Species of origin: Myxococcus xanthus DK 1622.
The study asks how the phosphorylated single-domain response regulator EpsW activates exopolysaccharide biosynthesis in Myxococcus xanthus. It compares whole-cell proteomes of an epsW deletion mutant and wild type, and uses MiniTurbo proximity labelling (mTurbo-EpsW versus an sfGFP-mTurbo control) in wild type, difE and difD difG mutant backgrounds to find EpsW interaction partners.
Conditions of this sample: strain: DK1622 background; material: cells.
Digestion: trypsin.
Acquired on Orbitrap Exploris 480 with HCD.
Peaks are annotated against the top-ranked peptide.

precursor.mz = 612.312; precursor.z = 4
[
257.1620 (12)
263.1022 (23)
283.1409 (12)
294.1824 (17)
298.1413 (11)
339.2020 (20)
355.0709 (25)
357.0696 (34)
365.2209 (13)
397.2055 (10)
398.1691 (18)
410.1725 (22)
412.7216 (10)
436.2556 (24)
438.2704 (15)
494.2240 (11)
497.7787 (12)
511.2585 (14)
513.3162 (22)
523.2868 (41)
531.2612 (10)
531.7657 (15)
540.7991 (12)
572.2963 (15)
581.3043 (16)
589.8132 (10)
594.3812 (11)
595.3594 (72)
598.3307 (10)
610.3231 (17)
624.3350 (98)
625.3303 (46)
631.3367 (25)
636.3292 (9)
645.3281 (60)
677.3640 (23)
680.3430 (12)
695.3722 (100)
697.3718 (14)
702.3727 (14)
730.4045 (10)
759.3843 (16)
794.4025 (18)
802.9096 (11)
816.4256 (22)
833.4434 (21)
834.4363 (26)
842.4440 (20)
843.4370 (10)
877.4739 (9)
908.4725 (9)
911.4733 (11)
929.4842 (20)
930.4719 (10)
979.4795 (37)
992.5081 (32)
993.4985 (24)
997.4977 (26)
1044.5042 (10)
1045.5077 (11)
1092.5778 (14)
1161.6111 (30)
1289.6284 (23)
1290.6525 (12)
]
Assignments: 294.1824 is y2+, 365.2209 is y3+, 436.2556 is y4+, 523.2868 is y5+, 624.3350 is y6+, 695.3722 is y7+, 842.4440 is y8+, 929.4842 is y9+, 1044.5042 is y10+, 283.1409 is b3+, 398.1691 is b4+, 511.2585 is b5+, 610.3231 is b6+, 531.7657 is b10++, 1161.6111 is b11+, 581.3043 is b11++, 1289.6284 is b12+, 645.3281 is b12++, 759.3843 is b14++, 802.9096 is b15++, 677.3640 is y7-H2O+, 412.7216 is y8-H2O++, 911.4733 is y9-H2O+, 494.2240 is b5-NH3+, 1045.5077 is b10-NH3+, 572.2963 is b11-H2O++, 636.3292 is b12-H2O++, 997.4977 is b19-NH3++
Putative peptide: NPADLVIDHSVQIDSFATSAAFK
Confidence: 99%
Close rivals: n/a
Formula: C109H168N28O36 | Calculated monoisotopic mass: 2445.2176 Da | Matched intensity: 50% | Bond coverage: 16 of 22 | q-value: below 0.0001